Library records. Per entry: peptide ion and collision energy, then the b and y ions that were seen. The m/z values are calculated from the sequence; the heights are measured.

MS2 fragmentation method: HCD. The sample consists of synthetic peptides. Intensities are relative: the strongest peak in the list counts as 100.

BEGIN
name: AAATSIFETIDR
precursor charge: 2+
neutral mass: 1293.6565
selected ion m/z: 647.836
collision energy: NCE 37
mass/charge | Relative intensity | Ion
--- | --- | ---
143.081 | 74 | b2
175.119 | 65 | y1
214.119 | 29 | b3
290.146 | 9 | y2
315.166 | 7 | b4
390.698 | 1 | y6^2
402.198 | 2 | b5
403.230 | 8 | y3
504.278 | 37 | y4
515.282 | 1 | b6
633.320 | 29 | y5
780.389 | 100 | y6
893.473 | 30 | y7
980.505 | 45 | y8
1081.552 | 22 | y9
1152.589 | 12 | y10
1223.627 | 1 | y11
END

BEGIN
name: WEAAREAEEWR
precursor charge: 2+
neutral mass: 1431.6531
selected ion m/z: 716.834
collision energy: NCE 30
mass/charge | Relative intensity | Ion
--- | --- | ---
175.119 | 21 | y1
316.129 | 9 | b2
361.198 | 100 | y2
387.166 | 4 | b3
488.236 | 2 | y7^2
490.241 | 20 | y3
523.754 | 1 | y8^2
559.273 | 64 | y9^2
614.305 | 4 | b5
623.794 | 2 | y10^2
690.321 | 9 | y5
743.347 | 4 | b6
814.384 | 2 | b7
819.363 | 10 | y6
943.427 | 24 | b8
1072.469 | 88 | b9
1258.549 | 9 | b10
END

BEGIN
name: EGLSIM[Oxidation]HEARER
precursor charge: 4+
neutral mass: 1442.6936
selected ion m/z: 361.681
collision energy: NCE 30
mass/charge | Relative intensity | Ion
--- | --- | ---
175.119 | 30 | y1
187.071 | 1 | b2
266.154 | 36 | y4^2
266.472 | 8 | y6^3
304.162 | 4 | y2
315.484 | 7 | y7^3
330.675 | 14 | y5^2
353.178 | 18 | y8^3
382.189 | 39 | y9^3
399.204 | 87 | y6^2
419.884 | 1 | y10^3
472.722 | 100 | y7^2
529.264 | 13 | y8^2
531.300 | 8 | y4
572.780 | 28 | y9^2
660.342 | 4 | y5
797.401 | 1 | y6
END

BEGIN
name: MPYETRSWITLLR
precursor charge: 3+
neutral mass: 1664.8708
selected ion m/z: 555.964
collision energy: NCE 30
mass/charge | Relative intensity | Ion
--- | --- | ---
175.119 | 8 | y1
229.101 | 2 | b2
251.671 | 1 | y4^2
288.203 | 4 | y2
392.164 | 2 | b3
401.287 | 3 | y3
502.335 | 8 | y4
573.343 | 14 | y9^2
615.419 | 3 | y5
637.864 | 22 | y10^2
719.396 | 65 | y11^2
767.922 | 100 | y12^2
801.498 | 1 | y6
888.530 | 2 | y7
END

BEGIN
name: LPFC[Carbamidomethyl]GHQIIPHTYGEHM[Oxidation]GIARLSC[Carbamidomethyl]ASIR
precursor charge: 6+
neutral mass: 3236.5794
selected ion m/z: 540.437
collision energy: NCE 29
mass/charge | Relative intensity | Ion
--- | --- | ---
175.119 | 16 | y1
211.144 | 22 | b2
356.665 | 4 | b6^2
403.713 | 3 | y7^2
420.695 | 71 | b7^2
434.225 | 7 | b11^3
446.272 | 3 | y4
450.904 | 21 | y12^3
477.237 | 44 | b8^2
496.591 | 20 | y13^3
517.282 | 36 | y9^2
522.263 | 84 | b13^3
533.779 | 6 | b9^2
541.270 | 95 | b14^3
558.612 | 17 | y15^3
573.824 | 12 | y10^2
584.284 | 8 | b15^3
602.335 | 100 | y11^2
606.303 | 68 | y5
629.970 | 5 | b16^3
646.649 | 48 | y17^3
650.835 | 5 | b11^2
675.853 | 26 | y12^2
692.335 | 19 | y18^3
693.335 | 9 | y6
701.358 | 7 | b12^2
724.686 | 81 | y19^3
762.381 | 11 | y20^3
806.419 | 7 | y7
837.414 | 13 | y15^2
840.382 | 14 | b7
918.946 | 6 | y16^2
953.466 | 15 | b8
969.470 | 9 | y17^2
END